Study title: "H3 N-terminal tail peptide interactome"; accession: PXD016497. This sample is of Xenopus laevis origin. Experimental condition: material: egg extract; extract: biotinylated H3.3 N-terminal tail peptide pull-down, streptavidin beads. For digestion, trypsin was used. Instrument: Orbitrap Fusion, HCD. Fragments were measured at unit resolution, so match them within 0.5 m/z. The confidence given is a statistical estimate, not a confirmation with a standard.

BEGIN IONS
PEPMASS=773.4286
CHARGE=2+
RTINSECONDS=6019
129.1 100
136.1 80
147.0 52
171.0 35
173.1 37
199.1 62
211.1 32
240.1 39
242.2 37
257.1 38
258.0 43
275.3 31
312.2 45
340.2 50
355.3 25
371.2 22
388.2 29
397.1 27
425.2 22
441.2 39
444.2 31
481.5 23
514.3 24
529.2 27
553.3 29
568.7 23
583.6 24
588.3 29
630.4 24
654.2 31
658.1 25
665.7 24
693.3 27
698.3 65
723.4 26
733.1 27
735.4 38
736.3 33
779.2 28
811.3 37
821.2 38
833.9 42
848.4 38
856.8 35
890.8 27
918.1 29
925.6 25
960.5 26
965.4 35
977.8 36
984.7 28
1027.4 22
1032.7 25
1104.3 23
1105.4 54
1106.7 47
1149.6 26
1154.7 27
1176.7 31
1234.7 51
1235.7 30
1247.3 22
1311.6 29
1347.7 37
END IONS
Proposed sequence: TPLEQEIFSILQK
Match probability: 0.99
Molecular formula: C71H116N16O22; Calculated mass: 1544.8450 Da; Precursor error: -1.5 ppm; Matched intensity: 42%; Backbone bonds with an ion: 9 of 12; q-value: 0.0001; Measured neutral mass: 1544.843 Da; Stretches of unproven order: T1-P2, Q5-E6, S9-I10
Fragment matches: 129.1 is y1-H2O, 147.0 is y1, 171.0 is a2, 199.1 is b2, 257.1 is y2-H2O, 275.3 is y2, 312.2 is b3, 371.2 is y3-NH3, 388.2 is y3, 425.2 is y7(2+), 441.2 is b4, 553.3 is y9(2+), 588.3 is y5, 698.3 is b6, 735.4 is y6, 811.3 is b7, 848.4 is y7, 960.5 is y8-NH3, 1027.4 is b9-H2O, 1105.4 is y9, 1234.7 is y10, 1235.7 is y10 M+1, 1347.7 is y11